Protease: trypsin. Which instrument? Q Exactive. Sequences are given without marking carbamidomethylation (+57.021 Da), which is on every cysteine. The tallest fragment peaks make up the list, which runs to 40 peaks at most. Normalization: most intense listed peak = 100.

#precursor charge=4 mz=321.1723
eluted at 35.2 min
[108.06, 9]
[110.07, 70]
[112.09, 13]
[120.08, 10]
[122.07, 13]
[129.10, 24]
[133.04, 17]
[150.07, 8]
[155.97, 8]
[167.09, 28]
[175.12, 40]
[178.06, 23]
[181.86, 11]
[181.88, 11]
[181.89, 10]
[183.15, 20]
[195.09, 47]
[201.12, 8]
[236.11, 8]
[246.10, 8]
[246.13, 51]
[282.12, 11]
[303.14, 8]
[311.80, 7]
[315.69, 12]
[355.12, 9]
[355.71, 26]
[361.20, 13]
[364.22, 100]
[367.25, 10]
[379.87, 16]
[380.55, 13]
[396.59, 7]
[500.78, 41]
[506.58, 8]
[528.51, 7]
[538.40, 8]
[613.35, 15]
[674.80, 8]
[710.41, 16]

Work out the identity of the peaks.
immonium H	110.07
immonium R-NH3	112.09
immonium C(cam)	133.04
internal GH-CO	167.09
y1	175.12
internal GH	195.09
b3	282.12
y4^2	315.69
internal GHC	355.12
y5-NH3^2	355.71
y2	361.20
y5^2	364.22
internal PLR	367.25
y8^3	379.87
y7^2	500.78
y4-NH3	613.35
y5-NH3	710.41

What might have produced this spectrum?
  SGHCIPLRWR 0.99

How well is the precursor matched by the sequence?
By calculation the m/z is 321.1713, which means an error of +3.2 ppm.

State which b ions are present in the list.
b3.

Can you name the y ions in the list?
y1, y2, y4, y5, y7 and y8.

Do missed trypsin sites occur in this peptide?
Missed cleavages: 1; C-terminal to R8.